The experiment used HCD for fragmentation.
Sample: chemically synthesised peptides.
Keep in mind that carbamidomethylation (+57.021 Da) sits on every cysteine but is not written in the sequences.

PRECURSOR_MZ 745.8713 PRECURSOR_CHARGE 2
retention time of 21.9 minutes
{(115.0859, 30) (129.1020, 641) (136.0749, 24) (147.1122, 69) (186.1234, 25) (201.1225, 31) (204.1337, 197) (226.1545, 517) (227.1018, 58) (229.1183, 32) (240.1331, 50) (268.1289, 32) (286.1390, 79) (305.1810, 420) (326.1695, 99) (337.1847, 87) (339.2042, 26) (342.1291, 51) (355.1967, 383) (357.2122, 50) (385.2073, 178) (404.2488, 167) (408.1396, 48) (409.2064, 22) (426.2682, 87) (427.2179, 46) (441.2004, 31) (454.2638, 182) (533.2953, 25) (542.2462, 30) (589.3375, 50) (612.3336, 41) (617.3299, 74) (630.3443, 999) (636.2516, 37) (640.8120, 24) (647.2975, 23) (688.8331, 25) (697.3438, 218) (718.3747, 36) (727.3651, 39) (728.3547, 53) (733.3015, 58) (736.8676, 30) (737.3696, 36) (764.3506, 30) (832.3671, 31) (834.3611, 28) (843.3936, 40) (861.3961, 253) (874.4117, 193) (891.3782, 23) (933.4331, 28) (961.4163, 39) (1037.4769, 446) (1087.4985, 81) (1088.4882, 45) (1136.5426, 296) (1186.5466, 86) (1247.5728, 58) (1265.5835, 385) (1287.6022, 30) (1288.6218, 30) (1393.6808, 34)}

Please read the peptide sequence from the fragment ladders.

Charge 2+ and m/z 745.8713 put the neutral mass of the precursor at 1489.728 Da.

The y ions, taken from the C-terminus, build up from water plus a proton (19.018):
y1 147.1122: +128.0944 = K
y2 204.1337: +57.0215 = G
y3 305.1810: +101.0473 = T
y4 404.2488: +99.0678 = V
y5 533.2953: +129.0465 = E
y6 630.3443: +97.0490 = P
y8 874.4117: +244.0674 = maybe D + E; order not shown
y9 1037.4769: +163.0652 = Y
y10 1136.5426: +99.0657 = V
y11 1265.5835: +129.0409 = E
y12 1393.6808: +128.0973 = K
Last y ion to whole peptide (MH+): 97.05 = P

b series, read from the N-terminus, starting from a proton (1.007):
b2 226.1545: +225.1472 = maybe K + P; order not shown
b3 355.1967: +129.0422 = E
b4 454.2638: +99.0671 = V
b5 617.3299: +163.0661 = Y
b7 861.3961: +244.0662 = maybe D + E; order not shown
b9 1087.4985: +226.1024 = maybe E + P; order not shown
b11 1287.6022: +200.1037 = maybe L/I + S, or T + V; order not shown
Going from the last b ion to the whole peptide (MH+ minus water): 185.12 = maybe G + K; order not shown

From these steps alone: PKEVY[gap 244.0662]PEVTGK.

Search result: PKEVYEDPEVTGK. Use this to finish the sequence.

ED weighs 244.070, for the gap of 244.0662.
Whole peptide: calculated 1489.730 Da, measured 1489.728.

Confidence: high
Fragment annotation: 129.10 y_1-H2O, 136.07 Y immonium, 147.11 y_1, 186.12 y_2-H2O, 201.12 internal-VT, 204.13 y_2, 226.15 b_2, 227.10 internal-PE, 229.12 internal-EV, 305.18 y_3, 326.17 internal-PEV, 337.18 b_3-H2O, 339.20 internal-KEV-H2O, 342.13 internal-EDP, 355.20 b_3, 357.21 internal-KEV, 404.25 y_4, 408.14 internal-YED, 426.27 a_4, 427.22 internal-PEVT, 454.26 b_4, 533.30 y_5, 612.33 y_6-H2O, 617.33 b_5, 630.34 y_6, 688.83 y_12-NH3^2+, 697.34 y_12^2+, 727.37 y_7-H2O, 728.35 b_6-H2O, 736.87 p-H2O^2+, 737.37 p-H2O^2+ M+1, 843.39 b_7-H2O, 861.40 b_7, 874.41 y_8, 1037.48 y_9, 1087.50 b_9, 1136.54 y_10, 1247.57 y_11-H2O, 1265.58 y_11, 1287.60 b_11, 1393.68 y_12